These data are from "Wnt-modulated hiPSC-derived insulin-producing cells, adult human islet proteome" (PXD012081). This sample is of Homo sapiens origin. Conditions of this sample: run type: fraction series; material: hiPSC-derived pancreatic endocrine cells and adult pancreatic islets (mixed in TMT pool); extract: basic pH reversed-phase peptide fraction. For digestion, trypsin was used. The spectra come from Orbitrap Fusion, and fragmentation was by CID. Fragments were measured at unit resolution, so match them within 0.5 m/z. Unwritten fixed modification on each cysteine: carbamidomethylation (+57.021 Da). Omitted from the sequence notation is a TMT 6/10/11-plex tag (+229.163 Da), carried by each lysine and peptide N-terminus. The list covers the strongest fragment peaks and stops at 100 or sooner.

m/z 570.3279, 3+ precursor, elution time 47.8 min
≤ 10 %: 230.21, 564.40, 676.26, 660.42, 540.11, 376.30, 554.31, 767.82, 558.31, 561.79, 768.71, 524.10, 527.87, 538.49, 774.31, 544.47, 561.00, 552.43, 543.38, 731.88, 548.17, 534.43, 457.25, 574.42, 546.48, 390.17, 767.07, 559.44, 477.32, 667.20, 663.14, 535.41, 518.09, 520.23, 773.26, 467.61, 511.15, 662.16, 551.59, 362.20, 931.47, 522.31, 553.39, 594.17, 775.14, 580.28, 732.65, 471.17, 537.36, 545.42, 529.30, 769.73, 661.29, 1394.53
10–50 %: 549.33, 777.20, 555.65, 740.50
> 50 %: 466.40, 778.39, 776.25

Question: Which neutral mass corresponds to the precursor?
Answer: Computed: 1707.962 Da. Method: (m/z − 1.00728) × 3.

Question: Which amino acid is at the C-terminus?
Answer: Residue: lysine (K).

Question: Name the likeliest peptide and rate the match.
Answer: CCLDKPTK, 0.99

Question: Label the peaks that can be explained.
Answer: y(1) = 376.30, y(4)^2+ = 466.40, y(5)^2+ = 524.10, parent-18^3+ = 564.40, y(3) = 574.42, y(7)^2+ = 660.42, b(4) = 778.39

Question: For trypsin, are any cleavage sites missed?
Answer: It has none.